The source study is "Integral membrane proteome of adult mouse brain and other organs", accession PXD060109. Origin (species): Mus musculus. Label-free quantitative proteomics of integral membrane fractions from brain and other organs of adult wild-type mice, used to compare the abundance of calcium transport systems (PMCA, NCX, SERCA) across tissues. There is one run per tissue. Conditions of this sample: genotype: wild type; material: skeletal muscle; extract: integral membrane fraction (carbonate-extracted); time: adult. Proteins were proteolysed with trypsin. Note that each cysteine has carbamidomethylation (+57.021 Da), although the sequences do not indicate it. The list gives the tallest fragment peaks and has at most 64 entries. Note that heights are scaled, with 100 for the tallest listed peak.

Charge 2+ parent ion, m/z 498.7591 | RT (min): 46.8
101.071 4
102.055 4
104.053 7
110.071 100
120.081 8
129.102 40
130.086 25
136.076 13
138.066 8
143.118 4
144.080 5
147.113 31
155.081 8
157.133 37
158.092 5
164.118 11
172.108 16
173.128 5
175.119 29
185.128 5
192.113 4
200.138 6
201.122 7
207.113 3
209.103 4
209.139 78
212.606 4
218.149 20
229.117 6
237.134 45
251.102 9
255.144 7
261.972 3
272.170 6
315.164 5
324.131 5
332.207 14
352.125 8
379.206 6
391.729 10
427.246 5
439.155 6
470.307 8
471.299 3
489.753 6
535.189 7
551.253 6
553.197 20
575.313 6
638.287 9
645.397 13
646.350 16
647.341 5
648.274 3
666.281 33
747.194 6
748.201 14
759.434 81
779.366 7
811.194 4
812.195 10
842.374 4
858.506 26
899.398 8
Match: [Formyl]-DAHSNLLAK (prob. 0.85)
Error: +0.0 ppm; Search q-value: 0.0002; Residues whose order the peaks leave open: none
Fragment annotation:
101.071 4 ?
102.055 4 ?
104.053 7 ?
110.071 100 immonium H
120.081 8 ?
129.102 40 y1-H2O
130.086 25 y1-NH3
136.076 13 ?
138.066 8 ?
143.118 4 ?
144.080 5 ?
147.113 31 y1
155.081 8 ?
157.133 37 ?
158.092 5 ?
164.118 11 ?
172.108 16 ?
173.128 5 ?
175.119 29 ?
185.128 5 ?
192.113 4 ?
200.138 6 y2-H2O
201.122 7 y2-NH3
207.113 3 ?
209.103 4 ?
209.139 78 ?
212.606 4 ?
218.149 20 y2
229.117 6 ?
237.134 45 ?
251.102 9 ?
255.144 7 ?
261.972 3 ?
272.170 6 ?
315.164 5 internal SNL
324.131 5 a3
332.207 14 ?
352.125 8 b3
379.206 6 ?
391.729 10 y7^2
427.246 5 y8^2
439.155 6 b4
470.307 8 ?
471.299 3 ?
489.753 6 prec-H2O^2
535.189 7 b5-H2O
551.253 6 ?
553.197 20 b5
575.313 6 ?
638.287 9 a6
645.397 13 y6
646.350 16 ?
647.341 5 ?
648.274 3 b6-H2O
666.281 33 b6
747.194 6 ?
748.201 14 ?
759.434 81 ?
779.366 7 b7
811.194 4 ?
812.195 10 ?
842.374 4 ?
858.506 26 ?
899.398 8 ?